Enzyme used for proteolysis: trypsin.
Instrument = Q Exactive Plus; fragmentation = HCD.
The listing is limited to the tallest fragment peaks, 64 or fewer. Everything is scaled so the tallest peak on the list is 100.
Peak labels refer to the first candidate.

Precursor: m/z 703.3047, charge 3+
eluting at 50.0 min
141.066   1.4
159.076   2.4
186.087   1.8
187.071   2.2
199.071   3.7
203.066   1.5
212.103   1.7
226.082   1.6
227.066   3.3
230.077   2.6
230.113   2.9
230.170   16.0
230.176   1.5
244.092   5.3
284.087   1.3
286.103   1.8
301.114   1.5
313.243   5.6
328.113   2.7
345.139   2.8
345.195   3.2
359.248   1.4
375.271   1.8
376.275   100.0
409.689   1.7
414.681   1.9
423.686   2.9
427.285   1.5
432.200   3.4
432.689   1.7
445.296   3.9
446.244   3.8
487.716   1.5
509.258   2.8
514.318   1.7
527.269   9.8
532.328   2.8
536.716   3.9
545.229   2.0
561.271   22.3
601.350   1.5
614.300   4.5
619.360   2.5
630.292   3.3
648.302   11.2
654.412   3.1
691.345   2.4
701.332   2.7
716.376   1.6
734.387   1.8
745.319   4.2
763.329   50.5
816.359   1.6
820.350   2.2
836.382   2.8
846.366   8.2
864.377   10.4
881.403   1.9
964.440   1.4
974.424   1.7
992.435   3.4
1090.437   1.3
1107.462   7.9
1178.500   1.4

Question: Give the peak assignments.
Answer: 376.275 y1; 527.269 y2; 614.300 y3; 701.332 y4; 816.359 y5; 345.195 b1; 446.244 b2; 561.271 b3; 648.302 b4; 763.329 b5; 864.377 b6; 992.435 b7; 1107.462 b8; 1178.500 b9; 359.248 y1-NH3; 509.258 y2-H2O; 630.292 b4-H2O; 745.319 b5-H2O; 846.366 b6-H2O; 974.424 b7-H2O; 1090.437 b8-NH3; 836.382 a6; 964.440 a7; 159.076 int(DA-CO); 186.087 int(AN); 187.071 int(DA); 203.066 int(DS); 212.103 int(TQ-H2O); 230.077 int(ND); 230.113 int(TQ); 244.092 int(QD); 301.114 int(DAN); 345.139 int(DTQ); 230.170 cleaved tag

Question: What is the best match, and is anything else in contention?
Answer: [TMT6plex]-DTDSDTQDANDSSC[Trioxidation]K[TMT6plex]
P(correct): 90%

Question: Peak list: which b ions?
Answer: b1, b2, b3, b4, b5, b6, b7, b8 and b9.